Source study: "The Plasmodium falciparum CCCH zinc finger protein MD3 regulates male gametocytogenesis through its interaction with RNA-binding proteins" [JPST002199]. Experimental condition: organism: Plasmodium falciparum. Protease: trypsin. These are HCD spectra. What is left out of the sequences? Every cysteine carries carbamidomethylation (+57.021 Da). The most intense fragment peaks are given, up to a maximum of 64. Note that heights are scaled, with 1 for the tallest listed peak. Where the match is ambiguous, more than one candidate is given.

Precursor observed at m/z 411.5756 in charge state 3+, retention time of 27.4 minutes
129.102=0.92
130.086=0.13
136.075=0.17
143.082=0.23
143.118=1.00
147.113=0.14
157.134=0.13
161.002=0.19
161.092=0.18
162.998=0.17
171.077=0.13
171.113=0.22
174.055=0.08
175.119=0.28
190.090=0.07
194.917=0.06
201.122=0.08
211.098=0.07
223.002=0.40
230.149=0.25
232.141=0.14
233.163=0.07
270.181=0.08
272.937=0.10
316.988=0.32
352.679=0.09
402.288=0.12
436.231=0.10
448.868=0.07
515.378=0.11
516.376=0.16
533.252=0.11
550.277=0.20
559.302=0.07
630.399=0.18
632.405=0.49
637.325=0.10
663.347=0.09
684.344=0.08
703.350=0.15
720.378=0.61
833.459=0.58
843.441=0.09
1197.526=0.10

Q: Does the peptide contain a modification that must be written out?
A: No, none.

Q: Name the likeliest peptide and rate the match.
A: {"AVTKLGINGFGR": 0.99}

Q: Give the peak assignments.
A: [(175.119, "y1 +R"), (232.141, "y2 +G"), (436.231, "y4 +GF"), (550.277, "y5 +N"), (720.378, "y7 +GI"), (833.459, "y8 +L"), (171.113, "b2 +AV"), (533.252, "y5-NH3"), (703.350, "y7-NH3"), (143.118, "a2")]

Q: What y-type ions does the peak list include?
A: y1, y2, y4, y5, y7 and y8.

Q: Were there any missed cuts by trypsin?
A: Missed after K4; count 1.